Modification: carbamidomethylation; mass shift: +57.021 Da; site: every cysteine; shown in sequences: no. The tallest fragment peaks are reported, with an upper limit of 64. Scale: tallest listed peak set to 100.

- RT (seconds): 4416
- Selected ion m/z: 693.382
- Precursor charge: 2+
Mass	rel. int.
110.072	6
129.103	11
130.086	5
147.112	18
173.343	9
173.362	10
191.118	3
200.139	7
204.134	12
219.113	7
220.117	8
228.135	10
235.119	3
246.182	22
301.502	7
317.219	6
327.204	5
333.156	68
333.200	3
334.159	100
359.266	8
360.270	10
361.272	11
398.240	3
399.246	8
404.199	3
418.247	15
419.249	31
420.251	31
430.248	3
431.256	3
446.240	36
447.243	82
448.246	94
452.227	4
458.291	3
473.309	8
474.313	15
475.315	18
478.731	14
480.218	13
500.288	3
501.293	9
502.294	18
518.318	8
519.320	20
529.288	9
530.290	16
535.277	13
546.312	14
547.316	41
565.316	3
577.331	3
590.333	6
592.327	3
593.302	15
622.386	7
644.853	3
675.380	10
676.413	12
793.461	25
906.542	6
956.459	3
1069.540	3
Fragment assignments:
y1	147.112
y2	204.134
y3	317.219
y7	793.461
y8	906.542
y12++	644.853
b5	480.218
b6	593.302
b9	956.459
b9++	478.731
b10	1069.540
b10++	535.277
y1-H2O	129.103
y1-NH3	130.086
y11-H2O++	592.327
a5	452.227
imm(H)	110.072
Candidate: PSSAHLPHELLGK
Probability correct: 85%
Mods: none
Formula: C62H100N18O18
Calculated mass: 1384.7463 Da
Matched intensity: 16%
Bonds covered: 7 of 12
Protein: Small ribosomal subunit protein mS29 (DAP3, A0A8V1ADP8)
Position in protein: 331-343
Order taken from the database: S2-H5, P7-E9

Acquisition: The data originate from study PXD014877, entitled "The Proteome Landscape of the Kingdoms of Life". The sample: organism: Gallus gallus; fraction: high-pH fraction 7. The sample was digested using trypsin. Acquisition details: instrument Q Exactive, fragmentation HCD.